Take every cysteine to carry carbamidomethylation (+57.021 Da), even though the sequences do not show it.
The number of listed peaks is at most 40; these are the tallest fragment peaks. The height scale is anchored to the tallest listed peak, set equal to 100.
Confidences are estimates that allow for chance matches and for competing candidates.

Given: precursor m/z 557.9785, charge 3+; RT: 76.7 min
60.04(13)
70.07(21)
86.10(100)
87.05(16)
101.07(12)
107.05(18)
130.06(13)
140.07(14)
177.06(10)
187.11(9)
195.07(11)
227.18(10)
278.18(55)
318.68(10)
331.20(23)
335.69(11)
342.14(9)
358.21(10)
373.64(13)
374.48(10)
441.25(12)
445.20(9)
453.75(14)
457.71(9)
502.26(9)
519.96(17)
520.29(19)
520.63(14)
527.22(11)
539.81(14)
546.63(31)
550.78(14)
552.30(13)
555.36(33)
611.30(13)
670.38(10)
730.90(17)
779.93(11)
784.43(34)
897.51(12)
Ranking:
1. NPELAHILNDPGILR	strong
Modified residues: none | Calculated mass: 1670.9104 Da | Mass error: +2.0 ppm | Intensity explained: 52% | Cleavages seen: 6 of 14 | Precursor neutral mass: 1670.914 Da
Peak labels:
60.04(13) [n/a]
70.07(21) [imm P]
86.10(100) [imm L/I]
87.05(16) [n/a]
101.07(12) [n/a]
107.05(18) [n/a]
130.06(13) [n/a]
140.07(14) [n/a]
177.06(10) [n/a]
187.11(9) [n/a]
195.07(11) [n/a]
227.18(10) [int(IL)]
278.18(55) [y5^2+]
318.68(10) [n/a]
331.20(23) [n/a]
335.69(11) [y6^2+]
342.14(9) [n/a]
358.21(10) [n/a]
373.64(13) [n/a]
374.48(10) [n/a]
441.25(12) [n/a]
445.20(9) [n/a]
453.75(14) [n/a]
457.71(9) [n/a]
502.26(9) [n/a]
519.96(17) [y14^3+]
520.29(19) [y14^3+ isotope]
520.63(14) [n/a]
527.22(11) [n/a]
539.81(14) [n/a]
546.63(31) [n/a]
550.78(14) [b10-NH3^2+]
552.30(13) [precursor-NH3^3+]
555.36(33) [y5]
611.30(13) [n/a]
670.38(10) [y6]
730.90(17) [y13^2+]
779.93(11) [n/a]
784.43(34) [y7]
897.51(12) [y8]

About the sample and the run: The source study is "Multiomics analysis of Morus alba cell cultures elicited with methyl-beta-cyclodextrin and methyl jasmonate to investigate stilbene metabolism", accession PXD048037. Species sampled: Morus alba. Sample conditions: material: suspension culture cells; extract: total protein, phenol extraction, tryptic digest. The proteins had been digested by trypsin. For these measurements the instrument was 6550 iFunnel Q-TOF LC/MS and fragmentation was done by CID.